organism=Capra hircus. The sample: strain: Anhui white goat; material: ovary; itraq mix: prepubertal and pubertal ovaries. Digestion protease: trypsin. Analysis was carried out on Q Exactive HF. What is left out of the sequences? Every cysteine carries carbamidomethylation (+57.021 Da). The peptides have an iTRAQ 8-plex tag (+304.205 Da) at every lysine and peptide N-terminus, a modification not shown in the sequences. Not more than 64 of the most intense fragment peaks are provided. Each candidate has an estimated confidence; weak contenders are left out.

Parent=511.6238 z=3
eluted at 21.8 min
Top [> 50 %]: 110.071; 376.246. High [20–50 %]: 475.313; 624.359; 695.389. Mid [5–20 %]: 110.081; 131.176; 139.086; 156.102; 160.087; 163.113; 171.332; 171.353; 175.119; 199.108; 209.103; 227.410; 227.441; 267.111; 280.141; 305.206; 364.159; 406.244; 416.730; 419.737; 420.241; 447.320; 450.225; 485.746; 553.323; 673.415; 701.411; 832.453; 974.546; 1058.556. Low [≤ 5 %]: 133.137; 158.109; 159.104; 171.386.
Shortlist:
1) AVPEHAAHLQR	almost certain
Modified residues: only the fixed ones
Calculated monoisotopic mass: 1531.8526 Da
Error: -2.0 ppm
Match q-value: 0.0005
Protein match: Dynactin subunit 3 (DCTN3, A0A452ENA9)
Position in protein: 118-128
Species: Capra hircus
Precursor neutral mass: 1531.850 Da
Fragment ions:
110.071	Imm-H
175.119	y1
209.103	int HA
267.111	int EH
280.141	int HAA
364.159	int PEH
376.246	b1
416.730	y7²⁺
419.737	b5²⁺
420.241	b5²⁺ 13C
447.320	a2
475.313	b2
553.323	y4
624.359	y5
673.415	a4
695.389	y6
701.411	b4
832.453	y7
1058.556	y9